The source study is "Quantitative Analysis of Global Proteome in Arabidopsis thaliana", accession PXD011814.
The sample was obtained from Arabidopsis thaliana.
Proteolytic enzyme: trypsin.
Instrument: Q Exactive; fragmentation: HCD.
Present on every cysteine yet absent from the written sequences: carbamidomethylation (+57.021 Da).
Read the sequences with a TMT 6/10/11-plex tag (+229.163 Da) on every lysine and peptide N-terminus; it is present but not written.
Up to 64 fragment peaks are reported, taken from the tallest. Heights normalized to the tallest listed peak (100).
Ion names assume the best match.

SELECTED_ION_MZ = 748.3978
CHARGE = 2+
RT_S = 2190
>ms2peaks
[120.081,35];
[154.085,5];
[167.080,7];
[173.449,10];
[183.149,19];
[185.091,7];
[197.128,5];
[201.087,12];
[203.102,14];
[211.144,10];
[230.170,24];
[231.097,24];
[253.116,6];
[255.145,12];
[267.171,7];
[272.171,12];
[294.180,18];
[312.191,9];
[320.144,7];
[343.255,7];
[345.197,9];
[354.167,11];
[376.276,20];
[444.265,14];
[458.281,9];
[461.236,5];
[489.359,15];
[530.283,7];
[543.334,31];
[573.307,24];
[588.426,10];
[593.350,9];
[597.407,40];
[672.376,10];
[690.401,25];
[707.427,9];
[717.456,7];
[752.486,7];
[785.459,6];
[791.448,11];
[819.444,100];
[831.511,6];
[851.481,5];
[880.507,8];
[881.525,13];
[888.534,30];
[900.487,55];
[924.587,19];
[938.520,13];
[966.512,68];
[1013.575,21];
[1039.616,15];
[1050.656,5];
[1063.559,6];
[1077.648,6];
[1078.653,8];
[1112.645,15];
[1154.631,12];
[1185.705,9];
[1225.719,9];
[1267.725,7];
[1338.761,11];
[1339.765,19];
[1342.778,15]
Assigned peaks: y3 (320.144), y5 (530.283), b1 (345.197), b2 (444.265), b3 (543.334), b4 (690.401), b5 (819.444), b6 (966.512), b7 (1063.559), y2-H2O (201.087), a5 (791.448), a6 (938.520), internal-PIT-H2O (294.180), internal-PIT (312.191), immonium F (120.081), cleaved tag (230.170)
Putative peptide: DVVFEFPITEA
Reliability: 99%
Next best: none
Formula: C68[13C]4H107N12[15N]O21
Monoisotopic mass: 1494.7809 Da
Share of listed intensity explained: 39%
Backbone bonds with an ion: 8 of 10
Protein: Small ribosomal subunit protein eS7z (RPS7A, Q9C514)
Location: 181-191
Protein's organism: Arabidopsis thaliana
Residues the ladder does not order: T9-A11